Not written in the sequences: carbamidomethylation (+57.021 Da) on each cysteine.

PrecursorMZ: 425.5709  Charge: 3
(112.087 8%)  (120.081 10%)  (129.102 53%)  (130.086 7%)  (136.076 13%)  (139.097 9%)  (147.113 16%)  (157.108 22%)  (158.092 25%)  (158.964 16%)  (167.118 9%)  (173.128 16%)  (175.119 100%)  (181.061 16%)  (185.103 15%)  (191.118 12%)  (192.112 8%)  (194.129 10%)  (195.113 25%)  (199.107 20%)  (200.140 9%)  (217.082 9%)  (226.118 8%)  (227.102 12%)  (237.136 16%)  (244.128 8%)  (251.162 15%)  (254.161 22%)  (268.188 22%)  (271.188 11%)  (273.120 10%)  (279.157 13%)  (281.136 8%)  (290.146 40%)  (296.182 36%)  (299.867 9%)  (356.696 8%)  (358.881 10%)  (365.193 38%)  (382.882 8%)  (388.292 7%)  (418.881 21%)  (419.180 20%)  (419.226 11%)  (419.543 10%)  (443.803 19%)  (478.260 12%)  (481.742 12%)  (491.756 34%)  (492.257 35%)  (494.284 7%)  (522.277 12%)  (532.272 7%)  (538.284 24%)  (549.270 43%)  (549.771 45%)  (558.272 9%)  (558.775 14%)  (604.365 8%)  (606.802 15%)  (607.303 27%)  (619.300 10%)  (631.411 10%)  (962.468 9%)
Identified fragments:
  129.102 y_1-H2O
  130.086 y_1-NH3
  147.113 y_1
  200.140 b_2
  388.292 y_3
  481.742 y_8++
  538.284 y_9++
  604.365 y_5
  962.468 y_8
Rank 1: AKIDENSELKK - probable
Elemental formula: C54H95N15O20 | Mass error: +2.4 ppm | From protein: isocitrate dehydrogenase (NADP(+)) (MGAL_10B082744, A0A8B6C864) | Protein's organism: Mytilus galloprovincialis | Measured neutral mass: 1273.691 Da | Order not fixed by the main ion series: A1-K2, D4-N6, S7-E8, L9-K10

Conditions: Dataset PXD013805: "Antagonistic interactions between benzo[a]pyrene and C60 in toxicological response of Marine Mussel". The sample material stems from Mytilus galloprovincialis. Recorded for this sample: material: digestive gland. Digested with trypsin. The instrument in this experiment was LTQ Orbitrap Velos.